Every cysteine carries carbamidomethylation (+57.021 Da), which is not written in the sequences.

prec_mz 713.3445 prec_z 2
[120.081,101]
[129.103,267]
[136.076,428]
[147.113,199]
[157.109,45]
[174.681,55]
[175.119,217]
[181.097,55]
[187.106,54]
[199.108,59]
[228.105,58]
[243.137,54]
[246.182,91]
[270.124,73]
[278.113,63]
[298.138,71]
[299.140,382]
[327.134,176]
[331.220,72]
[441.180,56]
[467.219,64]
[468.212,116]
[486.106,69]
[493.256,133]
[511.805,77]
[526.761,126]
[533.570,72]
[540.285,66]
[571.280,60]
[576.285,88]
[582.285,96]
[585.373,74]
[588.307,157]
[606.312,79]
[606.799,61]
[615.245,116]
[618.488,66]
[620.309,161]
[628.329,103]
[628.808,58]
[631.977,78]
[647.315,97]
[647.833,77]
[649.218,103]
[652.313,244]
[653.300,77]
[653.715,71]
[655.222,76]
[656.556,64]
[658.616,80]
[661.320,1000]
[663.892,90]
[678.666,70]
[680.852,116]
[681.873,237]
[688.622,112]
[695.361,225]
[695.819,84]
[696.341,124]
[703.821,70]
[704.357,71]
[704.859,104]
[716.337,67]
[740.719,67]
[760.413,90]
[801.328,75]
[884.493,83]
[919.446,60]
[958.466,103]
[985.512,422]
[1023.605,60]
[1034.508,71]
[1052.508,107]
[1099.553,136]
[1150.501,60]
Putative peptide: YYNPQIAHEYK
Confidence: 99%
PTMs: none; Formula: C67H92N16O19; Calculated mass: 1424.6725 Da; Cleavages seen: 5 of 10; Observed mass: 1424.674 Da; Stretches of unproven order: P4-I6, H8-Y10
Peak identities:
  136.076 immonium Y
  985.512 y8
  299.140 a2
  129.103 y1-H2O
  147.113 y1
  327.134 b2
  1099.553 y9
  493.256 y8^2
  647.315 y5
  576.285 y4
  441.180 b3

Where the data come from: The digestion used trypsin. Instrument used: LTQ Orbitrap Elite. Fragmentation used: HCD.